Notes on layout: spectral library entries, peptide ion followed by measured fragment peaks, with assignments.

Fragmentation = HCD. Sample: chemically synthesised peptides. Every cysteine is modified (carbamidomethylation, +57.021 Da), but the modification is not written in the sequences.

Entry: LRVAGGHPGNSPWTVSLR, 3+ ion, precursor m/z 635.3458
110.071	7	Imm-H
120.080	8	?
129.102	17	?
136.076	8	?
147.113	8	?
175.119	12	y1
269.125	9	int(PGN)
332.206	16	?
346.203	18	b7²⁺
356.156	8	int(PGNS)
423.241	11	b9²⁺
429.743	11	y7²⁺
474.304	6	y4
480.262	17	b10²⁺
509.779	7	?
514.773	12	b11-H2O²⁺
523.778	23	b11²⁺
554.343	11	b6
575.351	11	y5
598.314	7	y11-H2O²⁺
598.810	15	y11-NH3²⁺
607.320	100	y11²⁺
617.331	7	?
623.664	8	?
626.298	9	?
626.823	10	?
629.340	23	precursor-H2O³⁺
629.673	49	precursor-NH3³⁺
647.406	6	?
663.409	17	a7
665.350	6	b13²⁺
691.399	98	b7
761.432	9	y6
818.427	6	?
840.418	5	?
858.483	50	y7
945.517	13	y8
1059.555	11	y9
1116.584	11	y10
1213.626	10	y11
ID confidence: high

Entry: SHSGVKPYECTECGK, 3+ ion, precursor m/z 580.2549
110.071	22	Imm-H
129.102	100	y1-H2O
130.086	7	y1-NH3
133.043	9	Imm-C(cam)
147.113	7	y1
152.082	8	?
166.061	11	?
167.093	11	?
179.092	8	?
180.077	4	?
186.124	4	y2-H2O
195.088	10	?
197.103	21	a2
204.134	14	y2
207.087	8	b2-H2O
208.071	22	?
225.098	89	b2
233.128	18	int(PY-CO)
261.123	9	int(PY)
264.109	7	?
294.119	7	b3-H2O
312.129	10	b3
364.164	30	y3
369.151	7	b4
390.166	9	int(PYE)
391.124	5	?
440.225	7	a5
468.220	12	b5
475.197	6	y4-H2O
493.204	9	y4
550.194	4	int(PYEC)
572.226	7	y9²⁺
594.255	12	y5
636.273	6	y10²⁺
754.285	17	y6
757.834	6	y13²⁺
865.318	5	y7-H2O
883.328	14	y7
1046.390	12	y8
1143.443	38	y9
ID confidence: high

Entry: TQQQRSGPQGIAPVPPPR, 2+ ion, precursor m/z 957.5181
119.081	11	?
129.102	33	?
147.113	11	?
169.133	11	?
175.119	24	y1
187.142	10	?
212.139	14	?
230.114	22	b2
240.098	12	?
255.145	16	y2-NH3
295.485	10	?
309.194	20	?
352.198	46	y3-NH3
369.225	26	y3
378.396	10	?
406.247	11	?
449.252	48	y4-NH3
466.276	91	y4
502.712	11	?
577.311	13	?
662.397	10	y6
733.437	20	y7
793.961	10	?
809.356	10	?
893.422	11	?
903.543	16	y9
935.502	53	?
948.509	11	precursor-H2O²⁺
948.994	11	?
1185.674	26	y12
1252.633	18	b12
1272.707	44	y13
1280.580	10	?
1349.732	12	?
1411.773	11	y14-NH3
1420.751	100	?
1448.759	32	b14
1500.459	10	?
1643.014	11	?
1804.952	10	?
ID confidence: high